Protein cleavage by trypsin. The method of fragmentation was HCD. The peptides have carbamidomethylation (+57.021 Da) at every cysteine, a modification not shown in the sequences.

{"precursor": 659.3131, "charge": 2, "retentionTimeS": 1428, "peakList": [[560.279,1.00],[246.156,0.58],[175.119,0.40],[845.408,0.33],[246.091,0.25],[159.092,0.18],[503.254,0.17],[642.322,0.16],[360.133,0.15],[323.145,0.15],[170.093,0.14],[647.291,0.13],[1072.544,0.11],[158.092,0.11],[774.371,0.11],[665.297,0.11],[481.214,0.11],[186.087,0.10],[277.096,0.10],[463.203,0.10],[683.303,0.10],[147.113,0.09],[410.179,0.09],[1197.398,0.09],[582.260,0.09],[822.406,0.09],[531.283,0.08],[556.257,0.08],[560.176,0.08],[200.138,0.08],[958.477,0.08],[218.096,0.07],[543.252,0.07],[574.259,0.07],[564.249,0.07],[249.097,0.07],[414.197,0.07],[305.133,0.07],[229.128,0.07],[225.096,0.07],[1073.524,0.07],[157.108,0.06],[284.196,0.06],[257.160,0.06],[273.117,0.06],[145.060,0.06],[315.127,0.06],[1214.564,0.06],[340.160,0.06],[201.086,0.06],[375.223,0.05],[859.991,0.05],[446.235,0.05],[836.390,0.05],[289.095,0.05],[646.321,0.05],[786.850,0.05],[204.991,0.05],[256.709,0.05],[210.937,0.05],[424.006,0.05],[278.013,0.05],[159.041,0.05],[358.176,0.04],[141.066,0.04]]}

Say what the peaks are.
175.119 y1; 845.408 y7; 246.091 b2; 360.133 b3; 1072.544 y9; 158.092 y1-NH3; 774.371 y6; 531.283 y4; 958.477 y8; 218.096 a2; 414.197 y7-H2O(2+); 157.108 y1-H2O; 315.127 int AQD; 646.321 y5

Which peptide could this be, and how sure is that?
NMNIAQDEINR, probability 99%

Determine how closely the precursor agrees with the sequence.
Error in ppm: -2.0 (calculated m/z 659.3144).

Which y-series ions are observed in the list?
y1, y4, y5, y6, y7, y8 and y9.